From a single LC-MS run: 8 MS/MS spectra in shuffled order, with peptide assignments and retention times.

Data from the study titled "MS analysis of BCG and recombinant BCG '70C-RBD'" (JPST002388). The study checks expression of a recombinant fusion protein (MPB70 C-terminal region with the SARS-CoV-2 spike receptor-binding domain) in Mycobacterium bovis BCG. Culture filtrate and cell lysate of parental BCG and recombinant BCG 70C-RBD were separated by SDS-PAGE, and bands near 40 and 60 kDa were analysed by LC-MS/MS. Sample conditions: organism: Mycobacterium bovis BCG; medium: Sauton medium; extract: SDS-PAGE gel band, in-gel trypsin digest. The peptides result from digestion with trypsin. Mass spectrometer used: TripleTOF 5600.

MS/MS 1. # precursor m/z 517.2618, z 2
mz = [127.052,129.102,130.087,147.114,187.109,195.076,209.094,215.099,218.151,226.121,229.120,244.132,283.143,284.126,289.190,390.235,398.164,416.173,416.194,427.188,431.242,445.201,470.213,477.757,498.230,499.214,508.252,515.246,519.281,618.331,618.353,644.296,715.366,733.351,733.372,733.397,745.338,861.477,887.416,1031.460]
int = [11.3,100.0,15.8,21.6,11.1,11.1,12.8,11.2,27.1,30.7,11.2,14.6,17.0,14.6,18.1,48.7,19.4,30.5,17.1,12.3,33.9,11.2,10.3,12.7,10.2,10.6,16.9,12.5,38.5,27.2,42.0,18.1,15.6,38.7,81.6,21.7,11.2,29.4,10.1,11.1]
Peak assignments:
147.114	y1+ +K
218.151	y2+ +A
289.190	y3+ +A
390.235	y4+ +T
519.281	y5+ +E
618.353	y6+ +V
733.372	y7+ +D
861.477	y8+ +K
431.242	y8++
416.173	b4+
515.246	b5+ +V
644.296	b6+ +E
745.338	b7+ +T
887.416	b9+ +AA
129.102	y1-H2O+
130.087	y1-NH3+
715.366	y7-H2O+
283.143	b3-H2O+
284.126	b3-NH3+
398.164	b4-H2O+
498.230	b5-NH3+
508.252	precursor-H2O++
229.120	int. VE
244.132	int. DK
Shortlist:
  GDKDVETAAK, 99%
Eluted at 8.9 min

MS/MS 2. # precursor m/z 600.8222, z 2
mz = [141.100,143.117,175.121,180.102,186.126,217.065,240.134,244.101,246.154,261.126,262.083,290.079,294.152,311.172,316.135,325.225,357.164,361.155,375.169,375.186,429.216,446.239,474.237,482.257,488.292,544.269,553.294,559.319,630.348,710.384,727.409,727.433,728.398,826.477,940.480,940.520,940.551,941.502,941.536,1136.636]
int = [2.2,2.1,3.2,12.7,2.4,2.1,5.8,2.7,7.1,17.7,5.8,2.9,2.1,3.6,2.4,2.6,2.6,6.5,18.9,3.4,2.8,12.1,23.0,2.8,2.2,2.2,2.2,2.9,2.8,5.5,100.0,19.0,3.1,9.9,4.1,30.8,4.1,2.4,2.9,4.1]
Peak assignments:
175.121	y1+ +R
246.154	y2+ +A
559.319	y5+ +ALE
727.409	y7+ +PA
826.477	y8+ +V
940.520	y9+ +N
261.126	b2+ +IM(+15.99)
375.169	b3+ +N
474.237	b4+ +V
710.384	y7-NH3+
311.172	b3-CH4SO+
446.239	a4+
240.134	int. PAA
262.083	int. M(+15.99)N
361.155	int. M(+15.99)NV
482.257	int. PAALE
553.294	int. PAALEA
Shortlist:
  IM(+15.99)NVPAALEAR, 99%
Eluted at 17.1 min

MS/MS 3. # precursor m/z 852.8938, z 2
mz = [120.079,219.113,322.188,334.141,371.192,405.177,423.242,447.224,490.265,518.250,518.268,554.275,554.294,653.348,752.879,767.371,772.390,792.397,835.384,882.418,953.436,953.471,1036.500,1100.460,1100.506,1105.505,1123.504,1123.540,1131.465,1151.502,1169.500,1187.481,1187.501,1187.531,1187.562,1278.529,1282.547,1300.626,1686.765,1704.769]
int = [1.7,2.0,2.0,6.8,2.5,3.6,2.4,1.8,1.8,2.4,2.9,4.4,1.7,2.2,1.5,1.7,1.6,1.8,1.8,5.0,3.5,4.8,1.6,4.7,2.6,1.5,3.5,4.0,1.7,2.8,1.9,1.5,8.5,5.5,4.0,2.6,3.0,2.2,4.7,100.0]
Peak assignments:
322.188	y2+ +FR
423.242	y3+ +T
554.275	y4+ +M
653.348	y5+ +V
882.418	y7+ +DN
953.436	y8+ +A
1100.506	y9+ +M(+15.99)
1187.531	y10+ +S
1300.626	y11+ +L
219.113	b2+ +FA
334.141	b3+ +D
405.177	b4+ +A
518.268	b5+ +L
1151.502	b11+
1282.547	b12+ +M
1169.500	y10-H2O+
490.265	a5+
1704.769	precursor+
371.192	int. ADAL
120.079	imm F
Shortlist:
  FADALSM(+15.99)ADNVMTFR, 90%
Eluted at 22.9 min

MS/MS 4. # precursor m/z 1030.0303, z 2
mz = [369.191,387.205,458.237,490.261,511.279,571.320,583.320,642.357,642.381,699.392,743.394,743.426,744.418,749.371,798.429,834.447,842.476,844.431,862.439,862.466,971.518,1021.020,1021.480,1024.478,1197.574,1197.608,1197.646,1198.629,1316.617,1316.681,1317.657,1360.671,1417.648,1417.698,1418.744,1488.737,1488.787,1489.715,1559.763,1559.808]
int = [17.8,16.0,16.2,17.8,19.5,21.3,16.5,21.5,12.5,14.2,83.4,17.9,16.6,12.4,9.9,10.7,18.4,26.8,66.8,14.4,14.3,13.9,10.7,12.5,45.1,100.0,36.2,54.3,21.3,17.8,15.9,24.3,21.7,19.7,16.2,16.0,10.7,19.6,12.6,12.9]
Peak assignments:
490.261	y4+
743.394	y7+ +PGV
842.476	y8+ +V
971.518	y9+ +E
1197.608	y11+ +PE
1360.671	y12+ +Y
1417.698	y13+ +G
1488.737	y14+ +A
1559.763	y15+ +A
387.205	b3+ +LSW
571.320	b5+ +LA
642.357	b6+ +A
699.392	b7+ +G
862.439	b8+ +Y
369.191	b3-H2O+
844.431	b8-H2O+
834.447	a8+
1021.020	precursor-H2O++
458.237	int. SWLA
Shortlist:
  LSWLAAGYPEEVPGVTVDR, 99%
Eluted at 23.8 min

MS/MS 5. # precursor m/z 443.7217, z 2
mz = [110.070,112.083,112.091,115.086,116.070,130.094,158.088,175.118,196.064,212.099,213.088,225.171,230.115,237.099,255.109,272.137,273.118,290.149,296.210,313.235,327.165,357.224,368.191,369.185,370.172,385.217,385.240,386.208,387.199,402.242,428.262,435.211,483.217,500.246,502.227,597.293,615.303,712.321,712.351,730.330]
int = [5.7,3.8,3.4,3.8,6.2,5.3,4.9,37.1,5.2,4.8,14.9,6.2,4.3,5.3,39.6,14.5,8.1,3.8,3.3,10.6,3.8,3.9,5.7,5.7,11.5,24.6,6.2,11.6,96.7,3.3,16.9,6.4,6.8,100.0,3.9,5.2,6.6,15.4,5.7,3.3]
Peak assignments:
175.118	y1+ +R
290.149	y2+ +D
387.199	y3+ +P
502.227	y4+ +D
615.303	y5+ +L
386.208	y6++ +R
272.137	b2+ +DR
385.217	b3+ +L
500.246	b4+ +D
597.293	b5+ +P
712.321	b6+ +D
273.118	y2-NH3+
369.185	y3-H2O+
370.172	y3-NH3+
255.109	b2-NH3+
368.191	b3-NH3+
483.217	b4-NH3+
357.224	a3+
435.211	precursor-NH3++
213.088	int. DP
Shortlist:
  DRLDPDR, 99%
Eluted at 10.5 min

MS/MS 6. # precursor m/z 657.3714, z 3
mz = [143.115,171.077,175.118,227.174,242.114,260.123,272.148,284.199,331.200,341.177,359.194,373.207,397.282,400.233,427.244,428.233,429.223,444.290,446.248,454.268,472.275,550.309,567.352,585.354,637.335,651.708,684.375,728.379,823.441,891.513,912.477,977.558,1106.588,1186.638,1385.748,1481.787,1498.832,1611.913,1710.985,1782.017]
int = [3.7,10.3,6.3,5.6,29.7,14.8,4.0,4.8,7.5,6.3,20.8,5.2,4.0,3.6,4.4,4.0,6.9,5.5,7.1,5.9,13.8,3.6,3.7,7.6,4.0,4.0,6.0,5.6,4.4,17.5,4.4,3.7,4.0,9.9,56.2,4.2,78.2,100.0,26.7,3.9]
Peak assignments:
175.118	y1+ +R
446.248	y3+ +RD
550.309	y10++
1186.638	y11+ +S
1385.748	y13+ +AQ
1498.832	y14+ +L
1611.913	y15+ +L
1710.985	y16+ +V
1782.017	y17+ +A
891.513	y17++
260.123	b3+ +STA
359.194	b4+ +V
472.275	b5+ +L
585.354	b6+ +L
428.233	y3-H2O+
429.223	y3-NH3+
912.477	y8-NH3+
684.375	y13-H2O++
1481.787	y14-NH3+
171.077	b2-H2O+
242.114	b3-H2O+
341.177	b4-H2O+
454.268	b5-H2O+
567.352	b6-H2O+
227.174	int. LL
397.282	int. AVLL
Shortlist:
  STAVLLAQSGLALALDRDR, 99%
Eluted at 23.9 min

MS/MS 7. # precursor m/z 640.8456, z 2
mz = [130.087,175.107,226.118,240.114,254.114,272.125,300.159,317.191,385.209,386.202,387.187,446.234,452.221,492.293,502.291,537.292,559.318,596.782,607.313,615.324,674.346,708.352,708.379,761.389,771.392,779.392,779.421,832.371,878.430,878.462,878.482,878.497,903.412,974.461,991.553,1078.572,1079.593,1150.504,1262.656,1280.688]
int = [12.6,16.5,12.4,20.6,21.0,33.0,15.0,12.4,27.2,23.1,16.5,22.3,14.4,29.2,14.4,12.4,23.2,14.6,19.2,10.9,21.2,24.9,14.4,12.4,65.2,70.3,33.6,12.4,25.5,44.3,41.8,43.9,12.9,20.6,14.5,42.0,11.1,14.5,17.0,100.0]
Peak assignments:
492.293	y4+
607.313	y5+ +D
708.379	y6+ +T
779.392	y7+ +A
878.482	y8+ +V
991.553	y9+ +I
1078.572	y10+ +S
502.291	b5+
761.389	y7-H2O+
272.125	b3-H2O+
385.209	b4-H2O+
771.392	b8-H2O+
175.107	a2+
1280.688	precursor+
387.187	int. VATD
Shortlist:
  TTSIVATDLFGR, 99%
Eluted at 22.2 min

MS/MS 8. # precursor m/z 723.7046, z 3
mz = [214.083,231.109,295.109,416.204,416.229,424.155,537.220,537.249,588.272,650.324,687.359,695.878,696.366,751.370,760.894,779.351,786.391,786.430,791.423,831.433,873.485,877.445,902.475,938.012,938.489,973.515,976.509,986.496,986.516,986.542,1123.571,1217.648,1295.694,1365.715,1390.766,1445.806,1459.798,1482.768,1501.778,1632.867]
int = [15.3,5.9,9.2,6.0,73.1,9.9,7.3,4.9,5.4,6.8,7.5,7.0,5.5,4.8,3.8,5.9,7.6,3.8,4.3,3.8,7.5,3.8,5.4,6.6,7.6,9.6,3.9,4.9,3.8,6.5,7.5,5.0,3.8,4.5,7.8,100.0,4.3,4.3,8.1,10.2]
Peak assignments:
416.229	y4+
588.272	y6+ +GD
986.516	y10+
1123.571	y11+ +H
1390.766	y14+ +PAV
695.878	y14++
1632.867	y16+ +LE
873.485	y17++ +L
938.012	y18++ +E
295.109	b2+ +FM(+15.99)
424.155	b3+ +E
650.324	b5+ +LL
779.351	b6+ +E
1482.768	b13+
791.423	b14++ +V
877.445	b16++ +GD
687.359	y14-NH3++
1501.778	y15-H2O+
751.370	a6+
Shortlist:
  FM(+15.99)ELLEPAVHSIVVGDPGSR, 99%
Eluted at 22.2 min